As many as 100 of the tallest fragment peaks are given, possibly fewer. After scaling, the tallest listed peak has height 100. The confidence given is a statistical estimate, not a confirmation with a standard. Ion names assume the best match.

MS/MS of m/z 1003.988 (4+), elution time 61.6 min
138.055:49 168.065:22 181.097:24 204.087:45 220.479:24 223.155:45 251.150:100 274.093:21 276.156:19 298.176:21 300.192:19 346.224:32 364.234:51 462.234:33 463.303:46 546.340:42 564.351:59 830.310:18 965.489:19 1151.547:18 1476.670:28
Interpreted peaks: 223.155: a2 | 251.150: b2 | 276.156: y2 | 298.176: int VTP | 346.224: b3-18 | 364.234: b3 | 462.234: y3 | 463.303: b4 | 546.340: b5-18 | 564.351: b5 | 965.489: b9 | 1151.547: b11 | 1476.670: y11
Best match: HLIVTPSGC(+57.02)GEQNMISMTPTVIAVHYLDQTEQWEK - 90%
PTMs: carbamidomethylation on C9
Molecular formula: C175H274N46O56S3
Theoretical neutral mass: 4011.9169 Da
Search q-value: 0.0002
Neutral mass: 4011.923 Da

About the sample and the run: In terms of species, the sample is from Equus caballus. Conditions of this sample: material: synovial fluid; health: osteochondrosis; extract: ProteoMiner low-abundance protein enrichment, on-bead tryptic digest. Digestion of the proteins employed trypsin. The mass spectrometer used for acquisition was Q Exactive.